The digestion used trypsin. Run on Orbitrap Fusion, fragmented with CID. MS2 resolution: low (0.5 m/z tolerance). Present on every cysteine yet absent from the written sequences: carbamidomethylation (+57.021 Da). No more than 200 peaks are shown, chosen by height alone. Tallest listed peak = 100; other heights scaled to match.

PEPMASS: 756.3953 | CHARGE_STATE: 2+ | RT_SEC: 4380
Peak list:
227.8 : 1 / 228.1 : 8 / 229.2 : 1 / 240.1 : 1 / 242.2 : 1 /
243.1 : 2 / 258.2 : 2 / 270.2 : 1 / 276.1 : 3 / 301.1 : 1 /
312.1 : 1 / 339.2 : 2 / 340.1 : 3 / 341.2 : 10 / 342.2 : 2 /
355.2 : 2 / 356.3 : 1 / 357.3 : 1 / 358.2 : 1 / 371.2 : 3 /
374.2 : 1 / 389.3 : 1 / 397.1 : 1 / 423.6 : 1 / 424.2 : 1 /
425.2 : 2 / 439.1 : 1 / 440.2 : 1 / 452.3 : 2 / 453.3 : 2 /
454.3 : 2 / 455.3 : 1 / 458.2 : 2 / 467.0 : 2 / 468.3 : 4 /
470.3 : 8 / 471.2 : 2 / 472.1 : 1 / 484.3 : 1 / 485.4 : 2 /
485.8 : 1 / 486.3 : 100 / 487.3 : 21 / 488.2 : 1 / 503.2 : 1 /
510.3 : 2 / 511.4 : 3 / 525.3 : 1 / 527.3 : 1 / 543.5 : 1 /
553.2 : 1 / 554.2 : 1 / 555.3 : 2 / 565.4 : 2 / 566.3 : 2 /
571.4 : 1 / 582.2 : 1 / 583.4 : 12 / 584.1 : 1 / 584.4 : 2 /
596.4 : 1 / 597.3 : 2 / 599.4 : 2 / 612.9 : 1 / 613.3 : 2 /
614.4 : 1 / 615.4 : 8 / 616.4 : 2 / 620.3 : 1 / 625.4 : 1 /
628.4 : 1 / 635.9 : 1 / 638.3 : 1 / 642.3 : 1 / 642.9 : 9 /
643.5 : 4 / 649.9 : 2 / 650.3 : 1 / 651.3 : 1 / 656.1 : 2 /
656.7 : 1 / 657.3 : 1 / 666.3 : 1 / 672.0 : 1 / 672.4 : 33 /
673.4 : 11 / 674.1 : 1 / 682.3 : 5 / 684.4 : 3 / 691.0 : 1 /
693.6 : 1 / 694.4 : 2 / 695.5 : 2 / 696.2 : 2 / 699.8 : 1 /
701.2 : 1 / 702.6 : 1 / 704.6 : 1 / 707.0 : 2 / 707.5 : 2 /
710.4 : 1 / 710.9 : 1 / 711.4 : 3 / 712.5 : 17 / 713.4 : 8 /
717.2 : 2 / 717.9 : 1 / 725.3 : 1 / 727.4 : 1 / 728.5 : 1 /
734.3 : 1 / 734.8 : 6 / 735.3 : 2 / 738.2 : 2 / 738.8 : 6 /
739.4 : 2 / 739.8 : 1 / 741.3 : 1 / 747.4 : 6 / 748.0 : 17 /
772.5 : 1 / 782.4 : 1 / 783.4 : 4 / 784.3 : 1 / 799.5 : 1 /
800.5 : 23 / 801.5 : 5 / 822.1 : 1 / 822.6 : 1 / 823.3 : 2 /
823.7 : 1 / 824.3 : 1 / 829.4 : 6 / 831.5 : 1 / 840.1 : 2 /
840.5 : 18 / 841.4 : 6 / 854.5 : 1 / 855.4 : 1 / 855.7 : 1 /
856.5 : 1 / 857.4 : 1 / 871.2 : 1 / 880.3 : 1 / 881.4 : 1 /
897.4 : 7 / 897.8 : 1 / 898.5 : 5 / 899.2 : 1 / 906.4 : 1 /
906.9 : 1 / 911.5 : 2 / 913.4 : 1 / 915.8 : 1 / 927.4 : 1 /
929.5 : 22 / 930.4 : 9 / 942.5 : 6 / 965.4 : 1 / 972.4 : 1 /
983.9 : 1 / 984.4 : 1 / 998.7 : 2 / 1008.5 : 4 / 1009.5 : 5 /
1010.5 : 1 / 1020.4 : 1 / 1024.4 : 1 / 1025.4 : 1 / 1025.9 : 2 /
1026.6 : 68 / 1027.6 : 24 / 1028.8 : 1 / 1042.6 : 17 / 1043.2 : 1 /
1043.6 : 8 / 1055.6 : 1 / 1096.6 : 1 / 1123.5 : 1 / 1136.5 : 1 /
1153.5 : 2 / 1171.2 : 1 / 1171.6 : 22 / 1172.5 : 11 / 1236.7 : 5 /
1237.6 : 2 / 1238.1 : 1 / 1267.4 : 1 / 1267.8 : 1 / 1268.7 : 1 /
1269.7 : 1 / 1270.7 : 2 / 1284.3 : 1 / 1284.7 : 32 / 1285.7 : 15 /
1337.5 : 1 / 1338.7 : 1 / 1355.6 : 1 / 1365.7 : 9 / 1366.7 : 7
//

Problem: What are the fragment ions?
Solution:
  486.3 y4
  1026.6 b9
  672.4 y6
  1284.7 y11
  1027.6 b9 M+1
  800.5 y7
  929.5 y8
  1171.6 y10
  487.3 y4 M+1
  840.5 b7
  712.5 b6
  1042.6 y9
  1285.7 y11 M+1
  583.4 b5
  673.4 y6 M+1
  1172.5 y10 M+1
  341.2 b3
  642.9 y11++
  1365.7 b12
  930.4 y8 M+1
  615.4 y5
  470.3 b4
  228.1 b2
  713.4 b6 M+1
  1366.7 b12 M+1
  897.4 b8
  747.4 p-H2O++
  841.4 b7 M+1
  1236.7 b11
  801.5 y7 M+1
  1009.5 b9-NH3
  468.3 y4-H2O
  1008.5 b9-H2O
  783.4 y7-NH3
  276.1 y2
  684.4 a6
  371.2 y3-H2O
  452.3 b4-H2O
  911.5 y8-H2O
  695.5 b6-NH3
  471.2 b4 M+1
  616.4 y5 M+1
  1237.6 b11 M+1
  1153.5 y10-H2O
  566.3 b5-NH3
  258.2 y2-H2O
  784.3 y7-NH3 M+1
  1010.5 b9-NH3 M+1

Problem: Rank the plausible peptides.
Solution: VQIELEQGEPLEK (firm, 99%)

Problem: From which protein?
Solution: 30S ribosomal protein S21 (AB1Y20_019769, A0AB34JW40), residues 44 to 56.